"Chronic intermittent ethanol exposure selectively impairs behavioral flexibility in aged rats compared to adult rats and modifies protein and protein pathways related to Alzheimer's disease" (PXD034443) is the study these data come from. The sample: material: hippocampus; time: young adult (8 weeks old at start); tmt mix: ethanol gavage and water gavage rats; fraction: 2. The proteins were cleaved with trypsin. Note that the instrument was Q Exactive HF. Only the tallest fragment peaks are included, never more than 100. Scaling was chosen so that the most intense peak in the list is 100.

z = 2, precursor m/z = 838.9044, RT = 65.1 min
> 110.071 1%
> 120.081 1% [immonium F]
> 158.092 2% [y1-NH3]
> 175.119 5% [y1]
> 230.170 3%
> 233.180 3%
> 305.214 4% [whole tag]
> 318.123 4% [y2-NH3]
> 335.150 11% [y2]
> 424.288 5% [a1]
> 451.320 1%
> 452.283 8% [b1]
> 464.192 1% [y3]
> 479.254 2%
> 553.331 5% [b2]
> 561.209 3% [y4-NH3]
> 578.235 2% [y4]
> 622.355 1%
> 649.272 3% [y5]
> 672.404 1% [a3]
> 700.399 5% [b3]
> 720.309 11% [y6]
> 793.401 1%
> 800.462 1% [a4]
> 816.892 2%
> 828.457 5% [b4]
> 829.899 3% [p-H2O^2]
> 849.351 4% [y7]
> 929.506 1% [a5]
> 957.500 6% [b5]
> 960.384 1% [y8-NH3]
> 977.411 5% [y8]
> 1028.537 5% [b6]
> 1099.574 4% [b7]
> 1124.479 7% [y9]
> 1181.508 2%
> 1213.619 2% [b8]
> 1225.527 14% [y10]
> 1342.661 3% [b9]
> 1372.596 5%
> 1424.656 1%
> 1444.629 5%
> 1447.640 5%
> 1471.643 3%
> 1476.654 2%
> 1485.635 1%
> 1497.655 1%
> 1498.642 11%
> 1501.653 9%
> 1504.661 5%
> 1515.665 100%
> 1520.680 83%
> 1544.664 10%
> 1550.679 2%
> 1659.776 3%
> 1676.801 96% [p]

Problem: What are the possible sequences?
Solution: (tmtpro)-FTFQEAANEC(cam)R
Probability correct: 0.99

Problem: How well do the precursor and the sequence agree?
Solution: The calculated m/z equals 838.9047; accordingly, the error equals -0.4 ppm.